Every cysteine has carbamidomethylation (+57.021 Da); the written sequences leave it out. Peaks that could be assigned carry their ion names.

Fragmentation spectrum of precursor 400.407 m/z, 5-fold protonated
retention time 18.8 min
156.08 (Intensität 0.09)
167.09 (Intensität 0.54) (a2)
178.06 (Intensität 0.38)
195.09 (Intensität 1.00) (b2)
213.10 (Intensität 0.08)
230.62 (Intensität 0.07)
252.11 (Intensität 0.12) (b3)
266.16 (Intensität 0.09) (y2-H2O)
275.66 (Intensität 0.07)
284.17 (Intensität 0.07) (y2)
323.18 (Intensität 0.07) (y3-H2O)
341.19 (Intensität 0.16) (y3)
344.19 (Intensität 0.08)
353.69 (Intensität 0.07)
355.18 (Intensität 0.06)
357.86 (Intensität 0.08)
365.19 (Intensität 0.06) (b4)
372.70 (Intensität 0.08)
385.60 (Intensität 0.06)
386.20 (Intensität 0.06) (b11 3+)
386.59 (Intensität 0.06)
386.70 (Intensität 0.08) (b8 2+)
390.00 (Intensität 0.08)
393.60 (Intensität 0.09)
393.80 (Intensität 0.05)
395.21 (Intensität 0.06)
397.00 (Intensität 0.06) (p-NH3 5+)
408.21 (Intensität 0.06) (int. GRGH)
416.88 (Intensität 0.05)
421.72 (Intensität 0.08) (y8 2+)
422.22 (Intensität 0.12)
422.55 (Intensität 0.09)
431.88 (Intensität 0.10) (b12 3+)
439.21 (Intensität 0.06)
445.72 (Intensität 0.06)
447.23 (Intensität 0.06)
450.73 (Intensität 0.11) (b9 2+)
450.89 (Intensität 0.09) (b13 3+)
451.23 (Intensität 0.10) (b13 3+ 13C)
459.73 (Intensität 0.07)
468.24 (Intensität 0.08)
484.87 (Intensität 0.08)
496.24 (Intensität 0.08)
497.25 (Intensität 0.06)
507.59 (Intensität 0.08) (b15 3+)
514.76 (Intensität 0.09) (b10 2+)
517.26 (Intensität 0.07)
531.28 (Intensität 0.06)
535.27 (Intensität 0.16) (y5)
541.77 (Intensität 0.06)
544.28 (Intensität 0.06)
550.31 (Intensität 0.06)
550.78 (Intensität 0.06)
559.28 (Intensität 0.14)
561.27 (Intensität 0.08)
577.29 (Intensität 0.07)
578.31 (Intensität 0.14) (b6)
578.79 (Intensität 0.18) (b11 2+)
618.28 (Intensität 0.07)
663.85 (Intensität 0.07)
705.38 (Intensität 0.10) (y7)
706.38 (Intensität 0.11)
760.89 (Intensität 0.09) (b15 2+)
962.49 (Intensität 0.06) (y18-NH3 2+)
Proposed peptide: GHGLGRGHQQQHGLGHGHK, 99%
Modifications: none
Share of listed intensity explained: 54%
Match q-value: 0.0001
Protein match: Cystatin kininogen-type domain-containing protein (KNG1, G7MK69)
Taxon: Macaca mulatta

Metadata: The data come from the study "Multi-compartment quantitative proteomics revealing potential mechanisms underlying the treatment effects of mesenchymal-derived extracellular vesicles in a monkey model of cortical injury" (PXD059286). The biological material was derived from Macaca mulatta. The sample: material: depleted plasma; health: cortical injury of primary motor cortex; time: 14 days after injury (before second infusion). The proteins underwent trypsin digestion. Instrument = Orbitrap Fusion Lumos; fragmentation = HCD.